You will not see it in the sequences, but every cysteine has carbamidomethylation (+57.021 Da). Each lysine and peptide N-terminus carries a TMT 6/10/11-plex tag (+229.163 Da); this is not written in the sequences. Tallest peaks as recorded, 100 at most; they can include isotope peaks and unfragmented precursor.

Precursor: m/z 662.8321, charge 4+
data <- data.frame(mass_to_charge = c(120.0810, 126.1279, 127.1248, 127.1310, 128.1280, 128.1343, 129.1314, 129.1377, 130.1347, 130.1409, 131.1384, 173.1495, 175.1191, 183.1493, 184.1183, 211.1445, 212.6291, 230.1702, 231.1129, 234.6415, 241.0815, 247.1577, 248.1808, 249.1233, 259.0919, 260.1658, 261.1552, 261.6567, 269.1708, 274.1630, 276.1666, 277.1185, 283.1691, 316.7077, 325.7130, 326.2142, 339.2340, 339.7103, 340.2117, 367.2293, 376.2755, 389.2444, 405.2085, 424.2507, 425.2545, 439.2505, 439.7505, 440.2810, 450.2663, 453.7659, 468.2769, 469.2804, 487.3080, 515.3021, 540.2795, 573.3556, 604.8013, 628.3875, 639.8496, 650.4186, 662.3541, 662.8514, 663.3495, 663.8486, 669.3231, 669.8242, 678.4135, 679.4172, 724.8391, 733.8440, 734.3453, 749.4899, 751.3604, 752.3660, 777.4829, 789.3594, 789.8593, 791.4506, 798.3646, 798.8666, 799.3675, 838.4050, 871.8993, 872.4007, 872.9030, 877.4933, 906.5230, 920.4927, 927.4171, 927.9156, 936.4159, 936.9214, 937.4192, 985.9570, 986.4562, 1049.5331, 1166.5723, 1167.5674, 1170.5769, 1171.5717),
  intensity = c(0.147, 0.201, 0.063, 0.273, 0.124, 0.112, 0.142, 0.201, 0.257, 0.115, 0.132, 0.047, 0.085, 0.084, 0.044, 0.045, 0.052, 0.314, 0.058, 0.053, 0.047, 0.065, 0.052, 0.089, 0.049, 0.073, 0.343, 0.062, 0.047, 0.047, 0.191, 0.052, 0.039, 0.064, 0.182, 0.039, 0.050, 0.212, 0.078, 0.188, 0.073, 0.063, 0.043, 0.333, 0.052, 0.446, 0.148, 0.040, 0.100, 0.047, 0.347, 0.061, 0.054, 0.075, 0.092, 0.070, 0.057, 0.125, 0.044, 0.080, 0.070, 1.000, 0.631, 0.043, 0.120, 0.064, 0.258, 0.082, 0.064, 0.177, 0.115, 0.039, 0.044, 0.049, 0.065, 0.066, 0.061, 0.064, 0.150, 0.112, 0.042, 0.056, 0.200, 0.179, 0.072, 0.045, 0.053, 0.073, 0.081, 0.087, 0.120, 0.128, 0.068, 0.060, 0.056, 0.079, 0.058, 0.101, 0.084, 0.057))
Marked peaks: y5 877.4933, y5++ 439.2505, y7++ +SD 540.2795, y8++ +E 604.8013, y9++ +E 669.3231, y10++ +E 733.8440, y11++ +E 798.3646, y12++ +F 871.8993, y13++ +E 936.4159, y14++ +V 985.9570, b1 +H 367.2293, b1++ 184.1183, b2 +T 468.2769, b2++ 234.6415, b3++ +P 283.1691, b4 +L 678.4135, b4++ 339.7103, b5 +V 777.4829, b5++ 389.2444, b6 +E 906.5230, b6++ 453.7659, y10-H2O++ 724.8391, y11-H2O++ 789.3594, y13-H2O++ 927.4171, b2-H2O 450.2663, b3-H2O++ 274.1630, a1 339.2340, a2 440.2810, a4 650.4186, a5 749.4899, int(PL-CO) 183.1493, int(PL) 211.1445, int(EE-H2O) 241.0815, int(EF-CO) 249.1233, int(EE) 259.0919, int(EF) 277.1185, imm F 120.0810, tag ion 230.1702, reporter 126.1279, reporter 127.1248, reporter 127.1310, reporter 128.1280, reporter 128.1343, reporter 129.1314, reporter 129.1377, reporter 130.1347, reporter 130.1409, reporter 131.1384, b4++ isotope 340.2117, y5++ isotope 439.7505, b2 isotope 469.2804, y9++ isotope 669.8242, b4 isotope 679.4172, y10++ isotope 734.3453, y11-H2O++ isotope 789.8593, y11++ isotope 798.8666, y11++ 2nd isotope 799.3675, y12++ isotope 872.4007, y12++ 2nd isotope 872.9030, y13-H2O++ isotope 927.9156, y13++ isotope 936.9214, y13++ 2nd isotope 937.4192, y14++ isotope 986.4562
Proposed sequence: HTPLVEFEEEESDKRESE
Chance of being right: 99%
Formula: C108[13C]8H180N26[15N]2O42
Precursor mass error: -1.0 ppm
Explained intensity: 61%
Bonds covered: 12 of 17
From protein: Methylcrotonoyl-CoA carboxylase subunit alpha, mitochondrial (MCCC1, Q96RQ3)
Taxon: Homo sapiens
Observed mass: 2647.299 Da
Order not shown by the fragments: S12-D13, K14-E18

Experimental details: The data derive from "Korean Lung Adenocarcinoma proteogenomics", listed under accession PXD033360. Organism of origin: Homo sapiens. Sample details: material: lung tissue; clinical group: never-smoker lung adenocarcinoma without EGFR or ALK alteration; extract: tryptic peptides, high-pH reversed-phase fraction, global proteome; fraction: 8. The proteins underwent trypsin digestion. Fragmentation by HCD; spectra measured on Q Exactive.